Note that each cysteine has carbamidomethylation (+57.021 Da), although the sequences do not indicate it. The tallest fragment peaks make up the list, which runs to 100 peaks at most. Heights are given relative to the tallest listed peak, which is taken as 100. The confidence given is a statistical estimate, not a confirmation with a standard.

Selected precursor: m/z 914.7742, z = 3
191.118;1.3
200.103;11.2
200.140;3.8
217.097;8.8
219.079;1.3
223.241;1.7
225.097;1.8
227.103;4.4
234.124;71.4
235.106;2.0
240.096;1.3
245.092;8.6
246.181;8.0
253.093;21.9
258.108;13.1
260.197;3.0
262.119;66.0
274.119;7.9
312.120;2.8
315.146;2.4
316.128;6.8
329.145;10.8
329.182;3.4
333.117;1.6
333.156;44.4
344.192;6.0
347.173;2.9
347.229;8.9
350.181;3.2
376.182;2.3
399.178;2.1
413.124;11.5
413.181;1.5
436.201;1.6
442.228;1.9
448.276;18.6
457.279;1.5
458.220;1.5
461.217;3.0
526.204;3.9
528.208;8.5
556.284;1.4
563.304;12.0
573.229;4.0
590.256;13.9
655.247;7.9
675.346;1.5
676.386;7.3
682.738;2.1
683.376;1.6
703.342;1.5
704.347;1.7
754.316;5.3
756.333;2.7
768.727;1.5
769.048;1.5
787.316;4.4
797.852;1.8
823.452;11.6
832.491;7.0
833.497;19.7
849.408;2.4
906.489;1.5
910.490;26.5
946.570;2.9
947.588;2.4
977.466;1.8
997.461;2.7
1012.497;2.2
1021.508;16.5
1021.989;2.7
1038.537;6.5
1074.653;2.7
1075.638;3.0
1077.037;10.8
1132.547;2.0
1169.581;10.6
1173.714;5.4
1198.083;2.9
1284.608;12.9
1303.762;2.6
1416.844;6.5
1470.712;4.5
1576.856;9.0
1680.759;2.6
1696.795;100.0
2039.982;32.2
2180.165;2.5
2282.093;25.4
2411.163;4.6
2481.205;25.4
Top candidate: NFAQEISGAKPEWDMQSFIDTTVK 99%
Mods: none; Monoisotopic mass: 2741.3007 Da; Precursor error: +0.0 ppm; Share of listed intensity explained: 77%; Cleavages seen: 17 of 23; Protein match: GMP synthase [glutamine-hydrolyzing] (guaA, A0A060HM86); Taxon: Nitrososphaera viennensis; Order not shown by the fragments: N1-F2, S7-K10, P11-E12, V23-K24
Ion assignments: 246.181 [y2], 347.229 [y3], 448.276 [y4], 563.304 [y5], 676.386 [y6], 823.452 [y7], 910.490 [y8], 1038.537 [y9], 1169.581 [y10], 1284.608 [y11], 1470.712 [y12], 1696.795 [y14], 2039.982 [y18], 1077.037 [y19(2+)], 2282.093 [y20], 2481.205 [y22], 262.119 [b2], 333.156 [b3], 461.217 [b4], 590.256 [b5], 703.342 [b6], 1021.508 [y9-NH3], 1132.547 [y20-H2O(2+)], 245.092 [b2-NH3], 315.146 [b3-H2O], 316.128 [b3-NH3], 573.229 [b5-NH3], 234.124 [a2], 675.346 [a6], 200.103 [AQ internal], 200.140 [AK internal], 217.097 [SF-H2O internal], 227.103 [PE internal], 235.106 [SF internal], 240.096 [QE-H2O internal], 258.108 [QE internal], 329.145 [AQE internal], 329.182 [ISGA internal], 344.192 [SGAK internal], 347.173 [FAQ internal], 413.181 [PEW internal], 442.228 [AQEI internal], 528.208 [PEWD internal]

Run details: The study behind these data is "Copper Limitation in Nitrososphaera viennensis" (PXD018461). The sample originates from Nitrososphaera viennensis EN76. The sample: strain: EN76; material: cells; treatment: copper limitation (TETA chelator); time: 13 days; extract: TRIzol protein extract. For digestion, trypsin was used. Measured on Q Exactive Plus. Multiply charged fragments may be listed at their singly charged m/z, since the data were charge-deconvoluted.